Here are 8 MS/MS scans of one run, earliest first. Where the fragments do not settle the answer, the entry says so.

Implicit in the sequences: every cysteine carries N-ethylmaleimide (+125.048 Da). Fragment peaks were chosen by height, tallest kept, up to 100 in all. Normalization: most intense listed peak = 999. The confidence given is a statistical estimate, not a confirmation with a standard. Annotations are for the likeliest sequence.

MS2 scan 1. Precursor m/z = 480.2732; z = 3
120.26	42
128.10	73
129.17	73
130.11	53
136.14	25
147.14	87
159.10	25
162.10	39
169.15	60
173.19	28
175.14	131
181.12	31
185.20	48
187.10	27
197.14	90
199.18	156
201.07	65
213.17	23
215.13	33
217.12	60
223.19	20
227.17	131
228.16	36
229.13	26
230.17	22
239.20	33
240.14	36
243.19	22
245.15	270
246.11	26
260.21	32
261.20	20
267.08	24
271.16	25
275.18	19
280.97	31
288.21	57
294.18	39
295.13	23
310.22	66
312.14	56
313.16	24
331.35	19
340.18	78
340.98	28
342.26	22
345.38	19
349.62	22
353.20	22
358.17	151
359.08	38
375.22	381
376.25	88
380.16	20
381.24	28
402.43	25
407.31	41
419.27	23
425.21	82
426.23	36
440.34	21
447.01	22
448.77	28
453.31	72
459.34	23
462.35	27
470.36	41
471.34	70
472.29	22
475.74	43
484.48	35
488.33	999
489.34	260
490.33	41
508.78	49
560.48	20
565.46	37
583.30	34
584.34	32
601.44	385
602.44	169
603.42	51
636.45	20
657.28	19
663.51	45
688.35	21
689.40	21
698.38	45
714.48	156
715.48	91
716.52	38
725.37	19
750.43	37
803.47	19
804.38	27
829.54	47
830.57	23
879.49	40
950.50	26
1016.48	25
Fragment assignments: y1 +K at 147.14, y2 +L at 260.21, y4++ +QT at 245.15, y6 +NF at 750.43, y6++ at 375.22, y7 +E at 879.49, y8 +H at 1016.48, b2 +(+26.02)-IG at 197.14, b3 +I at 310.22, b6 +LHE at 689.40, b7 +N at 803.47, b8 +F at 950.50, a2 at 169.15
Leading candidate: (+26.02)-IGILHENFQTLK
Probability correct: 0.85
Alternatives: none close

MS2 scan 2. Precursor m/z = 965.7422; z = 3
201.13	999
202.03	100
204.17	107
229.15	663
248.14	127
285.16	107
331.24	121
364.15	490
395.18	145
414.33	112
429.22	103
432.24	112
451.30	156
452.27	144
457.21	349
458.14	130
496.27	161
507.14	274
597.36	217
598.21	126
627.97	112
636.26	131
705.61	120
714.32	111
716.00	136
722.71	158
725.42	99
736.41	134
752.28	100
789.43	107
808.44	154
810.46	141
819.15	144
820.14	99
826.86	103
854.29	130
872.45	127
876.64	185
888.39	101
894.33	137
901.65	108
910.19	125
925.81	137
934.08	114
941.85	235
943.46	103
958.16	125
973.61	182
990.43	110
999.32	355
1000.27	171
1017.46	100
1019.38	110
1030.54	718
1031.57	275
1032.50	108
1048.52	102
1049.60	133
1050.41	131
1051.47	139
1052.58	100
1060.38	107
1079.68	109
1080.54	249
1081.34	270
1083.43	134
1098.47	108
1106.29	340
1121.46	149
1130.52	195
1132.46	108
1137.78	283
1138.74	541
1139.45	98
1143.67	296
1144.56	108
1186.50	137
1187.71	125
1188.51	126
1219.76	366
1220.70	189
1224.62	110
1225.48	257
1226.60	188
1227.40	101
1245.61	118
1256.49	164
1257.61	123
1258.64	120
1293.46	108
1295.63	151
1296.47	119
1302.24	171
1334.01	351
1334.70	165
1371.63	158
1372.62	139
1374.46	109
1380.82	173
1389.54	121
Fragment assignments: y2 +TK at 248.14, y3 +M(+15.99) at 395.18, y4 +T at 496.27, y5 +T at 597.36, y6 +Q at 725.42, y7 +F at 872.45, y8 +T at 973.61, y9 +G at 1030.54, y10 +I at 1143.67, y15++ at 826.86, y18++ +DND at 999.32, y19++ +Y at 1080.54, y21++ +YD at 1219.76, y22++ +C at 1334.01, b2 +VE at 229.15, b3 +C at 457.21, b14++ at 876.64, b9-NH3 at 1225.48, a2 at 201.13, a3 at 429.22, b3 M+1 at 458.14, y9 M+1 at 1031.57, y10 M+1 at 1144.56, b9-NH3 M+1 at 1226.60
Leading candidate: VECYDYDNDGSHDLIGTFQTTM(+15.99)TK as its M+1 isotope
Probability correct: 0.80
Alternatives: VECYDYDN(+0.98)DGSHDLIGTFQTTM(+15.99)TK (confidence 0.15)

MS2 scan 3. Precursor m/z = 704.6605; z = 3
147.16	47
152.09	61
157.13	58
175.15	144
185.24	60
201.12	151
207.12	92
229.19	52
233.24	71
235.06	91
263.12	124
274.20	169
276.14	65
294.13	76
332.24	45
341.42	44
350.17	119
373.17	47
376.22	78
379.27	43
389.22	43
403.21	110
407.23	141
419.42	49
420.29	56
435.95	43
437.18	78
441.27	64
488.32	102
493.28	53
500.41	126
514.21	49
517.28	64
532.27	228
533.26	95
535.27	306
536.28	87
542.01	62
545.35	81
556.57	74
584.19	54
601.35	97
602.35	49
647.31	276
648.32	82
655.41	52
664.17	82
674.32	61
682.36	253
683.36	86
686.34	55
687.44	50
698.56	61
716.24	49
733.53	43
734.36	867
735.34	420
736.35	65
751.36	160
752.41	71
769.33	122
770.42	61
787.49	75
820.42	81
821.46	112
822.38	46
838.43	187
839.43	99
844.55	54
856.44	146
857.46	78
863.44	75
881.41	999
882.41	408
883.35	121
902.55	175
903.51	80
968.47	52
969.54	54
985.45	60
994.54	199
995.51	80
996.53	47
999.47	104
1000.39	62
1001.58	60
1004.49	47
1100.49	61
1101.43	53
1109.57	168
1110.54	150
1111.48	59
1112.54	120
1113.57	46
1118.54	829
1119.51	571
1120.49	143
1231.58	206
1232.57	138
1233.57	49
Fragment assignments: y1 +R at 175.15, y2 +V at 274.20, y3 +E at 403.21, y4 +E at 532.27, y5 +D at 647.31, y6 +S at 734.36, y7 +F at 881.41, y7++ at 441.27, y8 +I at 994.54, y9 +D at 1109.57, b2 +(+42.01)-HN at 294.13, b3 +I at 407.23, b4 +Q at 535.27, b5 +F at 682.36, b6 +S at 769.33, b7 +S at 856.44, b9 +FD at 1118.54, b10 +I at 1231.58, b12++ +FS at 733.53, b16++ at 969.54, y1-H2O at 157.13, y7-H2O at 863.44, b2-H2O at 276.14, b3-H2O at 389.22, b4-H2O at 517.28, b6-H2O at 751.36, b7-H2O at 838.43, b8-H2O at 985.45, b9-H2O at 1100.49, a1 at 152.09, a3 at 379.27, y4 M+1 at 533.26, b4 M+1 at 536.28, y5 M+1 at 648.32, b5 M+1 at 683.36, y6 M+1 at 735.34, b6 M+1 at 770.42, b7 M+1 at 857.46, y7 M+1 at 882.41, y8 M+1 at 995.51, b9-H2O M+1 at 1101.43, y9 M+1 at 1110.54, b9 M+1 at 1119.51, b10 M+1 at 1232.57
Leading candidate: (+42.01)-HNIQFSSFDIFSDEEVR
Probability correct: 0.75
Alternatives: none close

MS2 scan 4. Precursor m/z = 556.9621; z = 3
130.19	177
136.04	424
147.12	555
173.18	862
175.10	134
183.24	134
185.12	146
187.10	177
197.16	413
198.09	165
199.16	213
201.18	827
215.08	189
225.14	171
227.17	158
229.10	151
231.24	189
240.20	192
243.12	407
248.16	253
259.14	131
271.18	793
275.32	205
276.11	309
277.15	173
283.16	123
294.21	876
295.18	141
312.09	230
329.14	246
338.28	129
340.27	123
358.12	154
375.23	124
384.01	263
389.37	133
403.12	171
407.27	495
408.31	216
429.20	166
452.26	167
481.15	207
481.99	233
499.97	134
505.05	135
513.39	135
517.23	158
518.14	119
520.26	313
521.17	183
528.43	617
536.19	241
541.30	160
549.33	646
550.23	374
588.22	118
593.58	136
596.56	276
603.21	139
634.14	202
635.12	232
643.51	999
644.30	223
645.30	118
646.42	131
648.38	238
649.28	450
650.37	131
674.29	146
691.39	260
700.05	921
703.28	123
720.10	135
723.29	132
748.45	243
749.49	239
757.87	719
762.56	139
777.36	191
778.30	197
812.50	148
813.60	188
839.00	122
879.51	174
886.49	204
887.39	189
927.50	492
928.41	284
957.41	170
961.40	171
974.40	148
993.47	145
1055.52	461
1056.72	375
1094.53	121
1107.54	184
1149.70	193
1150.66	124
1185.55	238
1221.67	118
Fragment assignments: y1 +K at 147.12, y2 +F at 294.21, y3 +L at 407.27, y4 +I at 520.26, y5 +E at 649.28, y6 +Y at 812.50, y7 +D at 927.50, y8 +K at 1055.52, y8++ at 528.43, y10++ +TE at 643.51, y11++ +L at 700.05, y12++ +D at 757.87, b2 +(+42.01)-LD at 271.18, y2-H2O at 276.11, a2 at 243.12, Y immonium at 136.04, y5 M+1 at 650.37, y7 M+1 at 928.41, y8 M+1 at 1056.72
Leading candidate: (+42.01)-LDLTEKDYEILFK
Probability correct: 0.80
Alternatives: none close

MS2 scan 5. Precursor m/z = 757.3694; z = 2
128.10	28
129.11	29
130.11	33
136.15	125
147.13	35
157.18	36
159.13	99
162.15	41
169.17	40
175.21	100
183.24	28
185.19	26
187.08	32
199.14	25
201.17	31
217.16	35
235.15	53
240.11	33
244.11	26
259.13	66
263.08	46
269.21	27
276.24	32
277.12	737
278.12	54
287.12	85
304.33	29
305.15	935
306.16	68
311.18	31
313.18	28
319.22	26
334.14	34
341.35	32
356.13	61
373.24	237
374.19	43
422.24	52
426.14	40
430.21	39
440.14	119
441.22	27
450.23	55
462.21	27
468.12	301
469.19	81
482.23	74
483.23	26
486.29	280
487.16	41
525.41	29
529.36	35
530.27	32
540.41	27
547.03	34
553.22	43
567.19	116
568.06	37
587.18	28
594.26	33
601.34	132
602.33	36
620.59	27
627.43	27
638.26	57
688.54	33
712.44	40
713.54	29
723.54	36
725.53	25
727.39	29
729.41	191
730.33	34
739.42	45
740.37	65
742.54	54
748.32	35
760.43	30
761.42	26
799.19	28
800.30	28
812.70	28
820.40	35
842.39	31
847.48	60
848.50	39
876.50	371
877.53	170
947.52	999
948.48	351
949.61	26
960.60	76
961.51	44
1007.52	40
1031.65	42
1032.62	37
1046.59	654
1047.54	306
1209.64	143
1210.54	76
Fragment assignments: y1 +R at 175.21, y2 +T at 276.24, y3 +P at 373.24, y4 +L at 486.29, y5 +D at 601.34, y6 +Q at 729.41, y7 +F at 876.50, y8 +A at 947.52, y9 +V at 1046.59, y10 +Y at 1209.64, b2 +(+42.01)-DF at 305.15, b3 +Y at 468.12, b4 +V at 567.19, b5 +A at 638.26, y2-NH3 at 259.13, b2-H2O at 287.12, b3-H2O at 450.23, a1 at 130.11, a2 at 277.12, a3 at 440.14, Y immonium at 136.15, y3 M+1 at 374.19, b3 M+1 at 469.19, y4 M+1 at 487.16, b4 M+1 at 568.06, y5 M+1 at 602.33, y6 M+1 at 730.33, y7 M+1 at 877.53, y8 M+1 at 948.48, y9 M+1 at 1047.54, y10 M+1 at 1210.54
Leading candidate: (+42.01)-DFYVAFQDLPTR
Probability correct: 0.65
Alternatives: none close

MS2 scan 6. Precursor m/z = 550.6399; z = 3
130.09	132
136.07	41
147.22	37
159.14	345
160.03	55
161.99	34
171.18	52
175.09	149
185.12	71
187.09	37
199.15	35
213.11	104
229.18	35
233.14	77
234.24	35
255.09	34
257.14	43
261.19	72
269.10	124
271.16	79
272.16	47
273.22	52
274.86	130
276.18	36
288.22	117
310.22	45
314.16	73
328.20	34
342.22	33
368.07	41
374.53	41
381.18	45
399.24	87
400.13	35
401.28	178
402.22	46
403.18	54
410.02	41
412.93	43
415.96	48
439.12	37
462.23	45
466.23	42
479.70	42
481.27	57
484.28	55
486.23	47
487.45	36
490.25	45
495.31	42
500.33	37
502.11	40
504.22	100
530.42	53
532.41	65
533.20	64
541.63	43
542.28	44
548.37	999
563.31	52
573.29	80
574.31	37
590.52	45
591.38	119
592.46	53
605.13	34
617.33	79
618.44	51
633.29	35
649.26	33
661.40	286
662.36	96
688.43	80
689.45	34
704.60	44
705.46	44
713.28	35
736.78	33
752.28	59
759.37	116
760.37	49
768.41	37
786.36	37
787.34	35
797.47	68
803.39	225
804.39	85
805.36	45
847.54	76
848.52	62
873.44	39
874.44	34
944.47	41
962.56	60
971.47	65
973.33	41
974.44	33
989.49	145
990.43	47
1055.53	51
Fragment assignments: y1 +R at 175.09, y2 +L at 288.22, y3 +L at 401.28, y4 +F at 548.37, y4++ at 274.86, y5 +I at 661.40, y6 +W at 847.54, y7 +D at 962.56, b1 +(+42.01)-K at 171.18, b4 +VGY at 490.25, b5 +T at 591.38, b6 +P at 688.43, b7 +D at 803.39, b8 +W at 989.49, b3-NH3 at 310.22, b5-H2O at 573.29, Y immonium at 136.07, W immonium at 159.14, b5 M+1 at 592.46, b6 M+1 at 689.45, b7 M+1 at 804.39, b8 M+1 at 990.43
Leading candidate: (+42.01)-KVGYTPDWIFLLR
Probability correct: 0.85
Alternatives: none close

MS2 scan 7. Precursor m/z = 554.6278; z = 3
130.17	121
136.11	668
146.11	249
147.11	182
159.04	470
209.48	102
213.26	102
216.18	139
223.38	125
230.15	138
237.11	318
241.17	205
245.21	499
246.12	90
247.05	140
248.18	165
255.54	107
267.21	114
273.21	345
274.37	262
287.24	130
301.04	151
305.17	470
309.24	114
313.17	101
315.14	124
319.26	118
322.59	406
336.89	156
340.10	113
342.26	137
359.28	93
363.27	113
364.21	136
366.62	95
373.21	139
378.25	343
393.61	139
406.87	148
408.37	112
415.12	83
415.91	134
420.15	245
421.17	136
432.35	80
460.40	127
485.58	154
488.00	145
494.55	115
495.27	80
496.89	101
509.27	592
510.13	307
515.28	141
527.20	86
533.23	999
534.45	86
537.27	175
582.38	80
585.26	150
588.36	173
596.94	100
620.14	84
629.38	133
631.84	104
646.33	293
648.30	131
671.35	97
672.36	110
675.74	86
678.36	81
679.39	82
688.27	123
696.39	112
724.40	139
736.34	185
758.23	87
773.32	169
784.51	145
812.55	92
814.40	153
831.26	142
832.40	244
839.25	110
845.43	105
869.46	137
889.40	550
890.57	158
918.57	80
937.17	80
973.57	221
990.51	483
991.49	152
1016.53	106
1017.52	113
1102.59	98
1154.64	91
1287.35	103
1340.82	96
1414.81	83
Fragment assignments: y1 +K at 147.11, y2 +T at 248.18, y3 +G at 305.17, y4 +D at 420.15, y5 +L at 533.23, y5++ at 267.21, y6 +L at 646.33, y7 +W at 832.40, y8 +G at 889.40, y9 +T at 990.51, b2 +(+26.02)-VF at 273.21, b4 +VH at 509.27, b5 +Y at 672.36, b6 +T at 773.32, b7++ +G at 415.91, b8 +W at 1016.53, b11++ +LLD at 679.39, y2-H2O at 230.15, y5-H2O at 515.28, a2 at 245.21, Y immonium at 136.11, W immonium at 159.04, y8 M+1 at 890.57, y9 M+1 at 991.49
Leading candidate: (+26.02)-VFVHYTGWLLDGTK
Probability correct: 0.85
Alternatives: none close

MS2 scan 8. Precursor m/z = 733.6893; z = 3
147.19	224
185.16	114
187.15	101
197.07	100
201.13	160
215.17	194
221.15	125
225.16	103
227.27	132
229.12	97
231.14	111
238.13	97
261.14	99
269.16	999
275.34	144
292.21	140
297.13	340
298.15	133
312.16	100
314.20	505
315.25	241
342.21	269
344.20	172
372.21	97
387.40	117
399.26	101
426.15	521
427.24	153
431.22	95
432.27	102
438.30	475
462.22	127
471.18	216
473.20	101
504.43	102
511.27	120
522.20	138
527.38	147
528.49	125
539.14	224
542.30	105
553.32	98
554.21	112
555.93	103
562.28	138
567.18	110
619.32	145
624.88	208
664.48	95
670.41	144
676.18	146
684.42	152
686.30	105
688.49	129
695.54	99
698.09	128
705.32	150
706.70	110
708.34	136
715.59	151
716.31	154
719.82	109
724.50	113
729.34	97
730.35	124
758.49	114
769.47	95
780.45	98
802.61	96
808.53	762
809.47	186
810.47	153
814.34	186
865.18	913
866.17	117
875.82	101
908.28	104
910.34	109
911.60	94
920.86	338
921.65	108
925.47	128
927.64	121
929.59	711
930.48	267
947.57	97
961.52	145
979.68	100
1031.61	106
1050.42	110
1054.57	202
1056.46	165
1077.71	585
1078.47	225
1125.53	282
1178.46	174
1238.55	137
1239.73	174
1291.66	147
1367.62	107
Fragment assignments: y1 +K at 147.19, y2 +K at 275.34, y3 +Y at 438.30, y4 +N(+0.98) at 553.32, y6 +KE at 810.47, y7 +D at 925.47, y8 +E at 1054.57, y9 +A at 1125.53, y11 +EL at 1367.62, y11++ at 684.42, y13++ +FT at 808.53, y14++ +L at 865.18, y15++ +E at 929.59, b2 +CL at 342.21, b3 +E at 471.18, b7 at 961.52, b11++ at 695.54, a1 at 201.13, a2 at 314.20
Leading candidate: CLELFTELAEDKEN(+0.98)YKK
Probability correct: 0.99
Alternatives: none close

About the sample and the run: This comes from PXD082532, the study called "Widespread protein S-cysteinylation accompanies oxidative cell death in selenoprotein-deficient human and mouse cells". The study's record names Homo sapiens and Mus musculus. In situ TCA precipitation, lysis with NEM thiol blocking, acetone re-precipitation, in-gel trypsin digestion; C18 nanoLC 130-min gradient, Orbitrap Fusion Lumos with FAIMS (-40/-55/-70 V), DDA with HCD and ion-trap MS2. Enzyme used for proteolysis: trypsin. Acquired on Orbitrap Fusion Lumos with HCD. The fragment scans are low resolution (about ±0.5 m/z).